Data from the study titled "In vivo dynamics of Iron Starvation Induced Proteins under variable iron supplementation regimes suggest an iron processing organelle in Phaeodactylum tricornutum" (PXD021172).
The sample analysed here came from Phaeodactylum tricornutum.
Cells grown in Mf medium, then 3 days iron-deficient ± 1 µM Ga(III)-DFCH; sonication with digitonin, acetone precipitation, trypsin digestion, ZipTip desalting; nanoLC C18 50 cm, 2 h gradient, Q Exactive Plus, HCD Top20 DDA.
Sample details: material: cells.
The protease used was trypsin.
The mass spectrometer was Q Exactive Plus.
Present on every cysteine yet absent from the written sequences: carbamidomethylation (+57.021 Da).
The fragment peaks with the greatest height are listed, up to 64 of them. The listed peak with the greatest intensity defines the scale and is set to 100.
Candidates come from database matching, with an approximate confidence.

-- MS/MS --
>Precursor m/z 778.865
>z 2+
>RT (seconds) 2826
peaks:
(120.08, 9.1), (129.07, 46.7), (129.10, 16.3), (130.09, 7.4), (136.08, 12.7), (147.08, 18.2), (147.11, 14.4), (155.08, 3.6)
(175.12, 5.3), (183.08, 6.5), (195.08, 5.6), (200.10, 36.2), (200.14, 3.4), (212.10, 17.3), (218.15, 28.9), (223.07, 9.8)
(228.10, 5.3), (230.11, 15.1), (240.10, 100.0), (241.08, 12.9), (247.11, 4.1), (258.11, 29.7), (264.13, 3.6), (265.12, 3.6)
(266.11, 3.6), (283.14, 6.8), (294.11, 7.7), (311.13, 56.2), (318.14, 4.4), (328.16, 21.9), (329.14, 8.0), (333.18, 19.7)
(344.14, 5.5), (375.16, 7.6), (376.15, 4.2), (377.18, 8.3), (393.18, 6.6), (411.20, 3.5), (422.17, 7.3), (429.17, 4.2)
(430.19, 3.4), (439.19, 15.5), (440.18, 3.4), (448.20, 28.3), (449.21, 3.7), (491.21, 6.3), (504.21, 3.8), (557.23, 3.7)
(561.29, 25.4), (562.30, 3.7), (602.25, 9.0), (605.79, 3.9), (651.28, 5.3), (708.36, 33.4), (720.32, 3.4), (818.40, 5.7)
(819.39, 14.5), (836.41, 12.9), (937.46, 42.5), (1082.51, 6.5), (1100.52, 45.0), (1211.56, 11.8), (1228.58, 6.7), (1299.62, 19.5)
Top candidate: EQAQYTQFLDDAK
Posterior probability: 99%
Alternatives: none close
PTMs: none | Formula: C68H101N17O25 | Theoretical neutral mass: 1555.7155 Da | Share of listed intensity explained: 79% | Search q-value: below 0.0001 | Species: Phaeodactylum tricornutum | Measured neutral mass: 1555.715 Da
Explained peaks:
* 240.10 = b2-18
* 311.13 = b3-18
* 1100.52 = y9
* 937.46 = y8
* 200.10 = internal QA
* 708.36 = y6
* 258.11 = b2
* 218.15 = y2
* 448.20 = y4
* 561.29 = y5
* 328.16 = internal QAQ
* 333.18 = y3
* 1299.62 = y11
* 129.10 = y1-18
* 439.19 = b4-18
* 230.11 = a2
* 819.39 = y7-17
* 147.11 = y1
* 836.41 = y7
* 241.08 = b2-17
* 136.08 = immonium Y
* 1211.56 = y10-17
* 120.08 = immonium F
* 602.25 = b5-18
* 377.18 = internal TQF
* 329.14 = b3
* 375.16 = internal QYT-18
* 130.09 = y1-17
* 1228.58 = y10
* 393.18 = internal QYT
* 1082.51 = y9-18
* 491.21 = internal FLDD
* 818.40 = y7-18
* 344.14 = internal LDD
* 247.11 = internal YT-18
* 605.79 = y10-18^2+
* 265.12 = internal YT
* 200.14 = y2-18
* 430.19 = y4-18